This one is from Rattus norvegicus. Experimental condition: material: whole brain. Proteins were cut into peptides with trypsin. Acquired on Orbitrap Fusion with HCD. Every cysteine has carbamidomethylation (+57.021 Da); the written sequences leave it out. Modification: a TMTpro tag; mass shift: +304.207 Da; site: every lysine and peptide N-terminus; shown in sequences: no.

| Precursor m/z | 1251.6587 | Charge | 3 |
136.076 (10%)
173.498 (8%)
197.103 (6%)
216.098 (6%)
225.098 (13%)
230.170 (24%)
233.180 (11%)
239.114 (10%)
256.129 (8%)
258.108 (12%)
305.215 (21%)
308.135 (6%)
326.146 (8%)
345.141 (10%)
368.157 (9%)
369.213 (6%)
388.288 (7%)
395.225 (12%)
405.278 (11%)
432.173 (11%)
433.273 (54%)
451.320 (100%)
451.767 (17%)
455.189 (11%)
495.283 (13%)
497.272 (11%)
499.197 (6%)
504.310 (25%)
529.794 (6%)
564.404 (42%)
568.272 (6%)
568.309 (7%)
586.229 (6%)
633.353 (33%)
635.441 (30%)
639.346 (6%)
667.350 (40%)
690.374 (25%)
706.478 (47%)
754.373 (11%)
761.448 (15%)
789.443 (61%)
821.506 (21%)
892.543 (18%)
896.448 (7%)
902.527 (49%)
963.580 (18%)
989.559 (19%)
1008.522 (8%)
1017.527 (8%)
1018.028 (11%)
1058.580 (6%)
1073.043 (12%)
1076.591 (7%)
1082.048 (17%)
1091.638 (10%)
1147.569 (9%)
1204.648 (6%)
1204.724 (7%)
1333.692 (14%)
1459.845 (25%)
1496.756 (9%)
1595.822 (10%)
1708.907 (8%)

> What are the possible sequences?
QAEGVLSSQEYVLSHTEMPGTLQAADAAIK [99%]

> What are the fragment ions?
451.320: y1, 564.404: y2, 635.441: y3, 706.478: y4, 821.506: y5, 892.543: y6, 963.580: y7, 1091.638: y8, 1204.724: y9, 1459.845: y12, 433.273: b1, 504.310: b2, 633.353: b3, 690.374: b4, 789.443: b5, 902.527: b6, 989.559: b7, 1076.591: b8, 1204.648: b9, 1333.692: b10, 1496.756: b11, 1595.822: b12, 1708.907: b13, 1017.527: b16++, 1082.048: b17++, 1147.569: b18++, 1058.580: b8-H2O, 1008.522: b16-H2O++, 1073.043: b17-H2O++, 405.278: a1, 761.448: a5, 197.103: SH-CO internal, 216.098: SQ internal, 225.098: SH internal, 239.114: HT internal, 256.129: PGT internal, 258.108: QE internal, 308.135: SHT-H2O internal, 326.146: SHT internal, 345.141: SQE internal, 368.157: HTE internal, 369.213: PGTL internal, 432.173: SSQE internal, 455.189: SHTE internal, 497.272: PGTLQ internal, 499.197: HTEM internal, 568.309: PGTLQA internal, 136.076: imm(Y), 305.215: tag ion, 1018.028: b16++ iso1